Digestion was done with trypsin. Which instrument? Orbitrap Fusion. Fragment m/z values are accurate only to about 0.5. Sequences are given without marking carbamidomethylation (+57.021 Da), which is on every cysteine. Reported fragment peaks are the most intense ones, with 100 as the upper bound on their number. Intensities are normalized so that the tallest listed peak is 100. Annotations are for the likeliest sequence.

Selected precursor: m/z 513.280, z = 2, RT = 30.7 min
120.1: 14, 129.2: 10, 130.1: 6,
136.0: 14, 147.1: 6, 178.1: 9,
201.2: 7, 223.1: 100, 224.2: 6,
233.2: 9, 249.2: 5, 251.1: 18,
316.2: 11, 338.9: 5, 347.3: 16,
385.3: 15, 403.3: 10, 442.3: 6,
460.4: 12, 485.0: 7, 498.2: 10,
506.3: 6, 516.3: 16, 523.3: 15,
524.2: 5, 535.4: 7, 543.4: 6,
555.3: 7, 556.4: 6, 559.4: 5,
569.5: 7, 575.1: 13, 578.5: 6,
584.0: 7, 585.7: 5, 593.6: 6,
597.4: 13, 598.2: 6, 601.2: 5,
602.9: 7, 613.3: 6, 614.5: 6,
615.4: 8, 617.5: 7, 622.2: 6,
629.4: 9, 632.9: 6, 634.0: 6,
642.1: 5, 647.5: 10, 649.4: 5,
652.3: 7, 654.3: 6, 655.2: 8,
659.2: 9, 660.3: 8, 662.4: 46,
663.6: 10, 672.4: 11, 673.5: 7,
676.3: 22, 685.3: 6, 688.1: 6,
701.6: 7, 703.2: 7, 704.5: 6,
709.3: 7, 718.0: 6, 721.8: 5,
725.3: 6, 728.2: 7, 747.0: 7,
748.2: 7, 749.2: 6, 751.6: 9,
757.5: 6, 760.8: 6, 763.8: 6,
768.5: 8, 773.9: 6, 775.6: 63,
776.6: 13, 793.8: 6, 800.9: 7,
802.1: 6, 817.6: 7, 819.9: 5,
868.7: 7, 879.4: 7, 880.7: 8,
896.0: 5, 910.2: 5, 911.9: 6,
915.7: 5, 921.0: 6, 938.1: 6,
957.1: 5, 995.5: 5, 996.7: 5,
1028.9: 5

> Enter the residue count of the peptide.
The peptide is 9 residues long.

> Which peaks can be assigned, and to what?
147.1 = y1 +K; 347.3 = y3 +SI; 460.4 = y4 +I; 662.4 = y6 +SD; 775.6 = y7 +I; 251.1 = b2 +SY; 879.4 = b8; 129.2 = y1-H2O; 757.5 = y7-H2O; 233.2 = b2-H2O; 223.1 = a2; 136.0 = imm(Y); 663.6 = y6 isotope; 776.6 = y7 isotope

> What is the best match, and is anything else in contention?
SYISDISIK
How sure: confident, 99%
Next best: none

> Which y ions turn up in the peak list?
y1, y3, y4, y6 and y7.